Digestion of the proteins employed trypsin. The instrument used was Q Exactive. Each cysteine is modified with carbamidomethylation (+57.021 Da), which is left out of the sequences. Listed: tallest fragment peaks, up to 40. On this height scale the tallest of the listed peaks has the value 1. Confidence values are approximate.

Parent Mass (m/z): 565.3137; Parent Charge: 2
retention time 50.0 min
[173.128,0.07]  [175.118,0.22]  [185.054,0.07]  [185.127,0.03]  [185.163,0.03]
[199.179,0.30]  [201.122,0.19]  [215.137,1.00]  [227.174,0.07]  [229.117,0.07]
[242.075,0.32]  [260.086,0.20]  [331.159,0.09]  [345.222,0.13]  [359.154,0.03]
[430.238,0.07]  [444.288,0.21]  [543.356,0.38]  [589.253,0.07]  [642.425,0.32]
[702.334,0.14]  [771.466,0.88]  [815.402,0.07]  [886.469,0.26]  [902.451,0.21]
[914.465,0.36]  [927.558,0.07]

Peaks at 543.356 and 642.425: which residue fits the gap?
The two peaks differ by 99.069; this matches valine (V), residue mass 99.068.

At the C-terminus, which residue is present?
Arginine [R].

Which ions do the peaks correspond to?
| m/z | ion |
|---|---|
| 771.47 | y7 |
| 543.36 | y5 |
| 642.43 | y6 |
| 242.08 | b3-H2O |
| 175.12 | y1 |
| 444.29 | y4 |
| 260.09 | b3 |
| 201.12 | VE-CO internal |
| 345.22 | y3 |
| 331.16 | a4 |
| 185.05 | b2-H2O |
| 927.56 | y9 |
| 229.12 | VE internal |
| 359.15 | b4 |

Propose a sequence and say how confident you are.
DSGVEVVVGLR
How sure: 0.99
Other possibilities: none close

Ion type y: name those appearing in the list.
y1, y3, y4, y5, y6, y7 and y9.

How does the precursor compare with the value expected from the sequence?
The theoretical value, m/z 565.3142, yields a relative error of -0.9 ppm.

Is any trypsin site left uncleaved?
None.